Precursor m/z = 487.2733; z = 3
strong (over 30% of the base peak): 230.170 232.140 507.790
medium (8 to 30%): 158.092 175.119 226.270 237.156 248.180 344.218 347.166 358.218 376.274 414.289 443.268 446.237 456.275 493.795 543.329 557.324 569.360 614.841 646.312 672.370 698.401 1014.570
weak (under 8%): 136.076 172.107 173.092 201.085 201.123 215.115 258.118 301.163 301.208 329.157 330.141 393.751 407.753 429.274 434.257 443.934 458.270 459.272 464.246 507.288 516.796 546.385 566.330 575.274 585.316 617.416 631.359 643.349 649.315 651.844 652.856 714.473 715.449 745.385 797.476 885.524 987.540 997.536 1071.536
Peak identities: {"y1-NH3": 158.092, "int. AE-CO": 173.092, "y1": 175.119, "int. AE": 201.085, "y2-NH3": 215.115, "tag ion": 230.170, "y2": 232.140, "b2++": 237.156, "y3-H2O": 329.157, "y3-NH3": 330.141, "y3": 347.166, "b4++": 358.218, "b5++": 407.753, "b6++": 443.268, "y4": 446.237, "b2-NH3": 456.275, "b7++": 507.790, "b8++": 557.324, "b3-NH3": 569.360, "y5": 575.274, "b9++": 614.841, "b10++": 643.349, "y6": 646.312, "b4-NH3": 698.401, "y7": 745.385, "b5-NH3": 797.476, "b6": 885.524, "b7-NH3": 997.536, "b7": 1014.570}
Proposed peptide: [+229.1629]-SRLEVAEVN[+0.9840]GR, probability 99%
Modifications: a TMT 6/10/11-plex tag on the N-terminus and deamidation on N9; Molecular formula: C58[13C]4H107N18[15N]O21; Intensity explained: 64%; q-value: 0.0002; Protein match: Calcium-binding and coiled-coil domain-containing protein 1 (CALCOCO1, Q9P1Z2); Residues: 383-393; Organism: Homo sapiens; Measured neutral mass: 1458.798 Da; Order not fixed by the main ion series: S1-R2, L3-E4

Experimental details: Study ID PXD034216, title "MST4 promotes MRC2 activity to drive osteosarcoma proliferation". The origin of the sample is Homo sapiens. Sample details: strain: SaOS-2; material: osteosarcoma cells; tmt mix: MST4 overexpression and empty vector control, three replicates each. The digest was prepared with trypsin. Tandem mass spectra were obtained on Orbitrap Fusion by means of HCD fragmentation.